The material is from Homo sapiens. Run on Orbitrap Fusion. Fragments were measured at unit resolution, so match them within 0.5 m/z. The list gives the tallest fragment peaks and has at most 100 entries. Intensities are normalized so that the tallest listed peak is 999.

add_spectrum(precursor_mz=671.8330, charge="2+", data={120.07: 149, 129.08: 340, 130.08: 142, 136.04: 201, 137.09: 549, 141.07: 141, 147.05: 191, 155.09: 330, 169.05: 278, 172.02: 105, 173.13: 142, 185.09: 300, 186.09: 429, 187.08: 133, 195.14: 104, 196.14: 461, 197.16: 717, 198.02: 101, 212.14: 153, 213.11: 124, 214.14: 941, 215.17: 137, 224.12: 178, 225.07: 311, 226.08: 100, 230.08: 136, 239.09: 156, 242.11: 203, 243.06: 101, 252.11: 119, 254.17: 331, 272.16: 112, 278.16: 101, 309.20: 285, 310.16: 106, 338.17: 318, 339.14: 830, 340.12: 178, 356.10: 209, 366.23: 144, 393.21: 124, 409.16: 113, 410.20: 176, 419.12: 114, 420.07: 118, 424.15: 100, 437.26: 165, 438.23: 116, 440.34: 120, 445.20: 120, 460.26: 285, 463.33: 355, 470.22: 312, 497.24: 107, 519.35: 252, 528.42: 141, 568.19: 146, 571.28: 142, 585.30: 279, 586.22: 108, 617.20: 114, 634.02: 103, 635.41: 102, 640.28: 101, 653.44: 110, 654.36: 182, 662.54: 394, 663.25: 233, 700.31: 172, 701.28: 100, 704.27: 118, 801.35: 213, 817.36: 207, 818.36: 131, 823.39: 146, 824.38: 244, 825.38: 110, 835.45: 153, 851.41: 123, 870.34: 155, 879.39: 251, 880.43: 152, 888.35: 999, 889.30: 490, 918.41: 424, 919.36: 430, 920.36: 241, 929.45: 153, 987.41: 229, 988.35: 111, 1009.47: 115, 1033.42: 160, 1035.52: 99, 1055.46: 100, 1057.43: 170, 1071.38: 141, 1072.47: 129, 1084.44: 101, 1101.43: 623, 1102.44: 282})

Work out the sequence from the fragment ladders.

Given a precursor m/z of 671.8330 and a charge of 2+, the neutral mass equals 1341.651 Da.

For the y series, read from the C-terminus and start from water plus a proton (19.018):
y ion 155.09: +136.07 = a gap, left open
y ion 254.17: +99.08 = V
y ion 470.22: +216.05 = possibly D + T, or E + S (order not shown)
y ion 585.30: +115.08 = D
y ion 700.31: +115.01 = D
y ion 801.35: +101.04 = T
y ion 888.35: +87.00 = S
y ion 987.41: +99.06 = V
y ion 1101.43: +114.02 = N
From: last y ion; to: whole peptide (MH+); difference: 241.23 = possibly K/Q + L/I (order not shown)

b ladder, read from the N-terminal end, beginning with a proton (1.007):
b2 242.11: +241.10 = possibly K/Q + L/I (order not shown)
b3 356.10: +113.99 = N

Sequence with mass gaps: [241.10]NVSTDD[216.05]V[136.07].

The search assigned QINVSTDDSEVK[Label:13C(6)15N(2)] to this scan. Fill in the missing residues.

QI weighs 241.143, for the gap of 241.10.
SE weighs 216.075, for the gap of 216.05.
K[Label:13C(6)15N(2)] weighs 136.109, for the gap of 136.07.
Peptide mass: 1341.650 Da (calculated).

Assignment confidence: almost certain, 99%
Assigned peaks: 137.09 = y1-H2O, 155.09 = y1, 214.14 = a2, 224.12 = b2-H2O, 225.07 = b2-NH3, 242.11 = b2, 254.17 = y2, 338.17 = b3-H2O, 339.14 = b3-NH3, 356.10 = b3, 437.26 = b4-H2O, 470.22 = y4, 568.19 = y5-NH3, 585.30 = y5, 586.22 = y5 iso1, 662.54 = parent-H2O(2+), 700.31 = y6, 701.28 = y6 iso1, 801.35 = y7, 870.34 = y8-H2O, 888.35 = y8, 889.30 = y8 iso1, 987.41 = y9, 988.35 = y9 iso1, 1071.38 = b10-H2O, 1084.44 = y10-NH3, 1101.43 = y10, 1102.44 = y10 iso1